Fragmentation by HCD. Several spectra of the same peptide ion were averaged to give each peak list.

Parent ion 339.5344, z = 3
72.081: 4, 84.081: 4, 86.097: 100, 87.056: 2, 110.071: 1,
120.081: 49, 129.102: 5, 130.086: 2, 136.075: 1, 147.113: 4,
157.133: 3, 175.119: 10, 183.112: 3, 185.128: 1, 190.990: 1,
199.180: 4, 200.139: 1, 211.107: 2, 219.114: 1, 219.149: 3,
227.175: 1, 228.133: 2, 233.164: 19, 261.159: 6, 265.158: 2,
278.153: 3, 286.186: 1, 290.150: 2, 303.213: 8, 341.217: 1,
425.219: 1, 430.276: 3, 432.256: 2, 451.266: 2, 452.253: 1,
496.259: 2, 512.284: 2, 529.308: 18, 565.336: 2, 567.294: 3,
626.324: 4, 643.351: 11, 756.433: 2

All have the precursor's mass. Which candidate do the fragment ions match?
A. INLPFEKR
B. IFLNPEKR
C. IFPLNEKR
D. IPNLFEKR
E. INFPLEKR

B, sequence IFLNPEKR. Matched b and y ion counts: 6 for A, 9 for B, 6 for C, 4 for D and 5 for E.

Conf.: secure, 99%
Fragment assignments: Imm-K-NH3 at 84.081, Imm-L/I at 86.097, Imm-N at 87.056, Imm-F at 120.081, y1 at 175.119, int LN-CO at 200.139, int LN at 228.133, a2 at 233.164, b2 at 261.159, y4++ at 265.158, y2-NH3 at 286.186, y2 at 303.213, y3 at 432.256, y7++ at 452.253, y4-NH3 at 512.284, y4 at 529.308, y5-NH3 at 626.324, y5 at 643.351, y6 at 756.433